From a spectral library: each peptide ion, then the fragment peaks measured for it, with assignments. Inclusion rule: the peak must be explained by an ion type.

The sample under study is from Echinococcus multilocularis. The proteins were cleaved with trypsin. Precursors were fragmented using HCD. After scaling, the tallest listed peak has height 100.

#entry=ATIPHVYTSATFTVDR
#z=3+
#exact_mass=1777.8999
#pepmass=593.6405
Peak m/z;RA;Annotation
136.076;46;immonium Y
145.097;21;a2
155.082;22;b2-H2O
158.093;11;y1-NH3
173.092;27;b2
175.119;93;y1
268.165;20;b3-H2O
273.119;12;y2-NH3
290.146;11;y2
334.187;22;internal PHV
389.214;42;y3
490.262;100;y4
619.354;14;b6
637.330;72;y5
738.374;56;y6
809.412;12;y7
896.454;14;y8
1160.553;15;y10
Probability: 0.99

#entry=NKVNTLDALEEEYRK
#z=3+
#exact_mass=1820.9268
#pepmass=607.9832
Peak m/z;RA;Annotation
129.102;98;y1-H2O
136.076;58;immonium Y
147.113;17;y1
226.119;41;b2-NH3
243.144;31;b2
297.156;16;internal VNT-H2O
303.214;12;y2
315.166;22;internal VNT
342.214;22;b3
353.679;19;y5-H2O^2
418.199;23;y6-H2O^2
466.274;44;y3
557.304;27;b5
595.318;36;y4
724.361;72;y5
785.419;26;b7
835.391;24;y6-H2O
839.434;12;b8-NH3
853.404;100;y6
856.448;24;b8
966.488;35;y7
1152.568;47;y9
Probability: 0.99

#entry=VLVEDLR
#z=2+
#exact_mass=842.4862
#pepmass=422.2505
Peak m/z;RA;Annotation
72.082;96;immonium V
84.045;2;immonium E-H2O
86.097;100;immonium L/I
88.040;9;immonium D
102.056;2;immonium E
158.092;5;y1-NH3
175.119;17;y1
185.165;88;a2
201.123;8;internal VE-CO
213.160;34;b2
229.119;4;internal VE
271.176;4;y2-NH3
288.203;83;y2
344.147;4;internal VED
386.205;3;y3-NH3
403.229;9;y3
514.264;2;y4-H2O
532.273;15;y4
614.315;2;y5-NH3
631.341;36;y5
744.425;7;y6
Probability: 0.99

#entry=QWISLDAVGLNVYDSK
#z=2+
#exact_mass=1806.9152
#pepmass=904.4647
Peak m/z;RA;Annotation
129.102;86;y1-H2O
130.086;25;y1-NH3
136.076;68;immonium Y
147.113;38;y1
159.091;33;immonium W
171.112;23;internal AV
173.129;26;internal IS-CO
183.113;28;internal IS-H2O
201.123;45;internal IS
214.118;16;internal NV
229.118;62;internal LD
234.145;53;y2
285.157;19;internal GLN
287.150;88;a2
297.133;67;b2-H2O
298.115;34;b2-NH3
300.154;18;internal LDA
315.143;57;b2
349.171;29;y3
384.223;20;internal VGLN
387.189;17;internal SLDA
410.219;25;b3-H2O
411.201;27;b3-NH3
428.228;30;b3
498.241;32;b4-NH3
512.235;61;y4
611.307;23;y5
725.353;54;y6
838.427;16;y7
895.455;100;y8
994.518;38;y9
1065.562;32;y10
1180.587;41;y11
1380.699;33;y13
Probability: 0.99

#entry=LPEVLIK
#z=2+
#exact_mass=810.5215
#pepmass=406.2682
Peak m/z;RA;Annotation
70.066;64;immonium P
72.082;15;immonium V
84.045;3;immonium E-H2O
84.081;14;immonium K-NH3
86.097;100;immonium L/I
102.055;4;immonium E
129.102;19;y1-H2O
130.086;13;y1-NH3
147.113;20;y1
183.149;5;a2
185.165;2;internal VL-CO
199.108;6;internal PE-CO
201.124;1;internal EV-CO
211.143;3;b2
213.160;2;internal VL
227.102;14;internal PE
229.118;3;internal EV
260.197;8;y2
326.171;19;internal PEV
340.189;2;b3
340.722;1;y6-H2O^2
342.204;3;internal EVL
349.726;37;y6^2
373.280;6;y3
411.260;6;a4
439.255;20;b4
472.349;7;y4
524.347;2;a5
552.341;3;b5
601.393;8;y5
698.445;7;y6
Probability: 0.99